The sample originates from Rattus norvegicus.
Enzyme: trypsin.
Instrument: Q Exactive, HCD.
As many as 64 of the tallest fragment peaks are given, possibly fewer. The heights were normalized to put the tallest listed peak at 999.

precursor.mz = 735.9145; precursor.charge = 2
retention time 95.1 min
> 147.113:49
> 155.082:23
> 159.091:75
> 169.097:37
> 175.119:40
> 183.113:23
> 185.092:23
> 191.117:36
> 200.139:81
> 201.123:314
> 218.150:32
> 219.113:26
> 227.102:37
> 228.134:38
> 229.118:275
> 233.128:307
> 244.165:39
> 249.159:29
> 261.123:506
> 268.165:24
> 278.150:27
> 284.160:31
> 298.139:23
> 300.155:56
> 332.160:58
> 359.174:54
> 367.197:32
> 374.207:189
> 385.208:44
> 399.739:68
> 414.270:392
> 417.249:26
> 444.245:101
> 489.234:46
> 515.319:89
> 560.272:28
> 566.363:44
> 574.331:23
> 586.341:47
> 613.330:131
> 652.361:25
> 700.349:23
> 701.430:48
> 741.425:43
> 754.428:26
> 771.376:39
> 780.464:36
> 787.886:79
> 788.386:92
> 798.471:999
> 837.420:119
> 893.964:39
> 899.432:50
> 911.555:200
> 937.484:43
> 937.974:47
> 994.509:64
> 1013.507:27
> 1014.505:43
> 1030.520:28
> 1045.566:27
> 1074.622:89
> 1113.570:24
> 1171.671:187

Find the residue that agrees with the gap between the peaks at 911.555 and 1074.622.
gap=163.067; residue=tyrosine (Y); residue mass=163.063

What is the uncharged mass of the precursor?
Take the m/z, subtract 1.00728, multiply what remains by 2, and you get 1469.814 Da.

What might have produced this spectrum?
DLAPYLPSVTPGLK, confident, 99%

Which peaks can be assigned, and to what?
147.113  y1
414.270  y4
515.319  y5
798.471  y8
399.739  y8^2
911.555  y9
1074.622  y10
1171.671  y11
586.341  y11^2
229.118  b2
300.155  b3
560.272  b5
780.464  y8-18
201.123  a2
155.082  internal-PG
169.097  internal-AP
185.092  internal-PS
233.128  internal-PY-28
261.123  internal-PY
268.165  internal-PGL
284.160  internal-PSV
332.160  internal-APY
374.207  internal-PYL
385.208  internal-PSVT

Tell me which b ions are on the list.
b2, b3 and b5.

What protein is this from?
Stalled ribosome sensor GCN1 (Gcn1, F1LRI5), residues 1650 to 1663 (not unique: other genes encoding it, 2).

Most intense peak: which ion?
Peak at m/z 798.471, assigned y8: the last 8 residues (PSVTPGLK), charge 1+.

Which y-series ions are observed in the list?
y1, y4, y5, y8, y9, y10 and y11.